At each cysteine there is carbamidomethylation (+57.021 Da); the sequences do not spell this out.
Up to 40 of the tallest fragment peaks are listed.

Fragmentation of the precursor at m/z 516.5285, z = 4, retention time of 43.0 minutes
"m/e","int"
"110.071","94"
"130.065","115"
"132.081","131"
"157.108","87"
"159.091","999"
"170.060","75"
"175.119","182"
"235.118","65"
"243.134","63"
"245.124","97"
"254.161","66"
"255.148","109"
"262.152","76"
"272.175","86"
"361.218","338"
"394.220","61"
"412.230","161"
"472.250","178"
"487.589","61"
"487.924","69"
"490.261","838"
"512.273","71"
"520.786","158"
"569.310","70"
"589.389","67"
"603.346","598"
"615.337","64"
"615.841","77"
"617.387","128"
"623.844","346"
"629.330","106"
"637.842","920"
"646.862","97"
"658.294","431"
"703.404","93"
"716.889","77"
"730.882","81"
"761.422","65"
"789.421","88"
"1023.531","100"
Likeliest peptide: RPASMDLLRPHWLEVSR
Confidence: secure, 99%
Explained intensity: 82%
Taxon: Homo sapiens
Residues the ladder does not order: R1-P2, A3-S4, M5-D6, L8-R9
Peak identities: 110.071 [immonium H], 157.108 [y1-H2O], 159.091 [immonium W], 175.119 [y1], 235.118 [int PH], 243.134 [int LE], 245.124 [y2-NH3], 254.161 [b2], 262.152 [y2], 361.218 [y3], 394.220 [b4-H2O], 412.230 [b4], 472.250 [y4-H2O], 487.589 [b12 3+], 487.924 [b12 3+ M+1], 490.261 [y4], 512.273 [y8 2+], 520.786 [b9 2+], 569.310 [b10 2+], 603.346 [y5], 629.330 [b11-NH3 2+], 637.842 [b11 2+], 646.862 [y10 2+], 658.294 [b6], 703.404 [y11 2+], 730.882 [b12 2+], 789.421 [y6], 1023.531 [y8]

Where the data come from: The sample was sourced from Homo sapiens. Fragmentation technique: HCD.